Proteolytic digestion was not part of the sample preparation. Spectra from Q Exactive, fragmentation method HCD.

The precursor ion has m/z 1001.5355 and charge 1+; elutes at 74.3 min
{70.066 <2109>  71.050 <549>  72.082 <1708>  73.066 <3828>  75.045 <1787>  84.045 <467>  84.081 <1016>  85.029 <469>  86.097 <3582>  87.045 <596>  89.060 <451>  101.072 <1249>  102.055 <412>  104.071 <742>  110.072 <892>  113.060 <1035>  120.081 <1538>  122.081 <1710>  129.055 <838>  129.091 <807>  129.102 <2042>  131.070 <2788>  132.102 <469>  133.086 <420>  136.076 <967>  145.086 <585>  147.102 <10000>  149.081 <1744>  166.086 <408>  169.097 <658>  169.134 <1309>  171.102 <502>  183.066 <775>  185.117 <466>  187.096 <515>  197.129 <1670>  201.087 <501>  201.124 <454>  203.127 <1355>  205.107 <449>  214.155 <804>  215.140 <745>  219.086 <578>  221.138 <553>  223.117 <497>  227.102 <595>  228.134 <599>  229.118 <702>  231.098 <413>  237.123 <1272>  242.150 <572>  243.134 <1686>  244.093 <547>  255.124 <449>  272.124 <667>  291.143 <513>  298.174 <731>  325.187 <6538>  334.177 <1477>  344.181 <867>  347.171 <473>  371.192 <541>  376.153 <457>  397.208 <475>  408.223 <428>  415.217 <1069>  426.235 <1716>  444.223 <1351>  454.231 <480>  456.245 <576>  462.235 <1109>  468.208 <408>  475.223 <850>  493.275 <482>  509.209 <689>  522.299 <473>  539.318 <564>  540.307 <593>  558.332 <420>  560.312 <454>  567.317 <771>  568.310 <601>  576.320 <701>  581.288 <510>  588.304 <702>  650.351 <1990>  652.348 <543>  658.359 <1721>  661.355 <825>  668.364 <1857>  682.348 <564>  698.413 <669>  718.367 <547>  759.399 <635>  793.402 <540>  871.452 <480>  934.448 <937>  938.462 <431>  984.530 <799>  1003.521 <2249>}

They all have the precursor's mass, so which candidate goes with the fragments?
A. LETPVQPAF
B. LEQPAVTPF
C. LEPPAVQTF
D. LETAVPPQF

It's A: LETPVQPAF. Ion matches (b and y): 10 for A, 4 for B, 3 for C and 6 for D.

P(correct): 99%
Peak assignments:
y1	166.086
y2	237.123
y3	334.177
y4	462.235
y6	658.359
y7	759.399
b2	243.134
b3	344.181
b5	540.307
b6	668.364
y4-H2O	444.223
b5-H2O	522.299
b6-H2O	650.351
a2	215.140
int TPV	298.174
int PVQ	325.187
int TPVQ	426.235
int PVQPA	493.275
P immonium	70.066
V immonium	72.082
E-H2O immonium	84.045
L/I immonium	86.097
Q immonium	101.072
E immonium	102.055
F immonium	120.081